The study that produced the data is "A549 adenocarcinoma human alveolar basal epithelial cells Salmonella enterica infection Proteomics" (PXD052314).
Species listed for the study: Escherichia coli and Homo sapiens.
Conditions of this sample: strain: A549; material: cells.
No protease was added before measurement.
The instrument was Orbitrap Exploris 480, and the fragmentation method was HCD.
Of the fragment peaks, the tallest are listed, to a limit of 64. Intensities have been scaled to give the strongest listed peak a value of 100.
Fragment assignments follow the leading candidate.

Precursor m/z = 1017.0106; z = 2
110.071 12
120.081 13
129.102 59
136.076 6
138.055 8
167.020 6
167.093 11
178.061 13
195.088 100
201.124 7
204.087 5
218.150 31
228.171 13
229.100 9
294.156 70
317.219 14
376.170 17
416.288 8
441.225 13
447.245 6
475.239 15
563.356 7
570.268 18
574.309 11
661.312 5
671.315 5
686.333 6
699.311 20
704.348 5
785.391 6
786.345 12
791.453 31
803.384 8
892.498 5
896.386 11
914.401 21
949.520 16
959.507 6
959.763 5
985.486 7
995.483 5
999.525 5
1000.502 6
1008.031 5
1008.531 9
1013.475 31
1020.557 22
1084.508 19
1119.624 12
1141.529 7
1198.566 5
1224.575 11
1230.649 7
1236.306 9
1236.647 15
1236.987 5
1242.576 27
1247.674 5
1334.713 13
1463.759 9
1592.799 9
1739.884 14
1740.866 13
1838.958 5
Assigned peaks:
- imm. H, 110.071
- imm. F, 120.081
- a2, 167.093
- b2, 195.088
- y2-NH3, 201.124
- y2, 218.150
- int(VK), 228.171
- int(PM), 229.100
- b3, 294.156
- y3, 317.219
- int(PMF), 376.170
- y4, 416.288
- b4, 441.225
- int(PMFV), 475.239
- y5, 563.356
- b5, 570.268
- int(PMFVV), 574.309
- b13-H2O 2+, 661.312
- a6, 671.315
- b6, 699.311
- b7, 786.345
- y7, 791.453
- y8, 892.498
- b8-H2O, 896.386
- b8, 914.401
- y9, 949.520
- b9, 1013.475
- y10, 1020.557
- b10, 1084.508
- y11, 1119.624
- b11, 1141.529
- b12-H2O, 1224.575
- y12-NH3, 1230.649
- b12, 1242.576
- y12, 1247.674
- y13, 1334.713
- y14, 1463.759
- y15, 1592.799
- y16, 1739.884
Plausible peptides:
#1 GHVFEESQVAGTPMFVVKA (near certain, 99%)
Modifications: none
Chemical formula: C92H141N23O27S
Precursor mass error: -1.1 ppm
Backbone bonds with an ion: 15 of 18
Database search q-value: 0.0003
Species: Homo sapiens
Stretches of unproven order: G1-H2, P13-M14, K18-A19